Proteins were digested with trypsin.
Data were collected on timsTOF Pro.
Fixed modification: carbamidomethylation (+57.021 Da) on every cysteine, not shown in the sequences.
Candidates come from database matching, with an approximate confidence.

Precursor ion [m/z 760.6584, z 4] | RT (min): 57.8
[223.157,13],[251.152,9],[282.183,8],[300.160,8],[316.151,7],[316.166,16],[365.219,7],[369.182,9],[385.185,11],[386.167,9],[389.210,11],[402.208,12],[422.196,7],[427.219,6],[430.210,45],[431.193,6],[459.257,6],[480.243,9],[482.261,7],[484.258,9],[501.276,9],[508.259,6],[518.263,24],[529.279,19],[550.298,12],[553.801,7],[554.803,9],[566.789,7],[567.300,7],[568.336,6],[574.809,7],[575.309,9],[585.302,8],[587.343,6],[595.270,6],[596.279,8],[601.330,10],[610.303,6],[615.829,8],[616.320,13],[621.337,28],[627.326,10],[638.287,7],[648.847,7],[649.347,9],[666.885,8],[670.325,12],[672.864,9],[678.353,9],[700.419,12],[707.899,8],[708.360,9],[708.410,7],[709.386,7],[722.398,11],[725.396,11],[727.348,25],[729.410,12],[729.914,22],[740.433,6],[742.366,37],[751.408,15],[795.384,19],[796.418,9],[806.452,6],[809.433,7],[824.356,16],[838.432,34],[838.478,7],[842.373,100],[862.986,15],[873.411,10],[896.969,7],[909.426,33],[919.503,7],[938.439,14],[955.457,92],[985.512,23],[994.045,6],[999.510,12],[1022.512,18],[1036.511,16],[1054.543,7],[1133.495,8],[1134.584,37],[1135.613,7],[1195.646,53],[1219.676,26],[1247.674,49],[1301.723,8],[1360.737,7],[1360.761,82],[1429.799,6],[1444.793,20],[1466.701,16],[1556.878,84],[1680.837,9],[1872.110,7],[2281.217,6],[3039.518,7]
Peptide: HIADLAGNKDVILPVPAFNVIN(+0.98)GGSHAGNK [firm, 98%]
Modifications: deamidation on N22
Mass error: +3.5 ppm
Share of listed intensity explained: 54%
Backbone bonds with an ion: 16 of 29
Precursor neutral mass: 3038.604 Da
Stretches of unproven order: H1-I2, A3-L5, N8-D10, P16-A17, F18-V20, G24-H26, A27-K30
Assigned peaks: 842.373 -> y9; 955.457 -> y10; 1556.878 -> b15; 1360.761 -> b13; 1247.674 -> b12; 430.210 -> internal-PAFN; 1134.584 -> b11; 742.366 -> y15++; 621.337 -> b6; 1219.676 -> a12; 727.348 -> y8; 518.263 -> b10++; 529.279 -> internal-PAFNV; 1466.701 -> y15-NH3; 1036.511 -> y11-H2O; 824.356 -> y9-H2O; 316.166 -> internal-PAF; 862.986 -> b17++; 938.439 -> y10-NH3; 223.157 -> a2; 670.325 -> y7; 729.410 -> b14++; 550.298 -> b5; 389.210 -> y4; 251.152 -> b2; 678.353 -> b7; 596.279 -> y6-NH3; 615.829 -> b12-NH3++; 365.219 -> internal-PVPA; 896.969 -> y18++; 994.045 -> y20-H2O++